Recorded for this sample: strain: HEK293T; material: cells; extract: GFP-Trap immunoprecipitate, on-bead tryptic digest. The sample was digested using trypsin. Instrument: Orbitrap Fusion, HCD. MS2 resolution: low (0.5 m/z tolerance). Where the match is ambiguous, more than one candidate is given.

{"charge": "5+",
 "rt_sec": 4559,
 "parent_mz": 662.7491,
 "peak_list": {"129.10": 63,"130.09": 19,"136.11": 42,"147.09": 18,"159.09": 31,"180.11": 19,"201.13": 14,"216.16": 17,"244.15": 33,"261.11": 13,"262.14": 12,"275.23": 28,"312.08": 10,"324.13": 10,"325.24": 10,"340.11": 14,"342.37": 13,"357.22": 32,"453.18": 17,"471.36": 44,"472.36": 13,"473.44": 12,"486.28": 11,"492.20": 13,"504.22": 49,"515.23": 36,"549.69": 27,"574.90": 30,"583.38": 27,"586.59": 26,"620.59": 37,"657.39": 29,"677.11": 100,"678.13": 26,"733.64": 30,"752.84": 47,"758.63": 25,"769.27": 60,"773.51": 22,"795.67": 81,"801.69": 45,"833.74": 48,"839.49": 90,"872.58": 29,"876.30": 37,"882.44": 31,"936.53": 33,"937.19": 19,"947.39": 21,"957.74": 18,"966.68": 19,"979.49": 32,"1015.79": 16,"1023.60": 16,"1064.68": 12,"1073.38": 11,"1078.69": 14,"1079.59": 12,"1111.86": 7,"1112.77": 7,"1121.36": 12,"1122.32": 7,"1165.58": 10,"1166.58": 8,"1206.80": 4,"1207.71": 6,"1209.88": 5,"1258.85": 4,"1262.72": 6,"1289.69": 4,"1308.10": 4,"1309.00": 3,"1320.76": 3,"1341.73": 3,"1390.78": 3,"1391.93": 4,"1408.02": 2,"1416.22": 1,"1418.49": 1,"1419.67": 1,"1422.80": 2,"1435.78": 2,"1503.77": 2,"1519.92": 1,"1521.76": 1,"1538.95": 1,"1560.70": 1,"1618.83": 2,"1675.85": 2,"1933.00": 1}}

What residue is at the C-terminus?
K = lysine.

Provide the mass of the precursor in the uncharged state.
It comes to 3308.709 Da, via (m/z − 1.00728) × 5.

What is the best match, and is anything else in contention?
NELM[Oxidation]YQLEQDHDLQAILQERELLPVKK - 99%

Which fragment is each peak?
y1 (147.09); y2 (275.23); y4 (471.36); y8(2+) (492.20); y9 (1111.86); y10(2+) (620.59); y11(2+) (677.11); y12(2+) (733.64); y13(2+) (769.27); y17(2+) (1015.79); y18(2+) (1073.38); y19(3+) (758.63); y20(3+) (801.69); y21(3+) (839.49); y23(3+) (936.53); b2 (244.15); b3 (357.22); b4 (504.22); b9 (1165.58); b9(2+) (583.38); b16(2+) (979.49); y1-H2O (129.10); b3-NH3 (340.11); b4-H2O (486.28); b10-H2O (1262.72); a2 (216.16); y16(2+) or b23(3+) (947.39); imm(Y) (136.11); y4+i (472.36); b9+i (1166.58)

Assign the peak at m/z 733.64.
The ion at m/z 733.64 is y12(2+), corresponding to the last 12 residues (ILQERELLPVKK), charge 2+.

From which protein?
ATP-dependent RNA helicase A (DHX9, Q08211), residues 366 to 392.

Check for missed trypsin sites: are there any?
The number of missed sites is 2: after R20 and K26.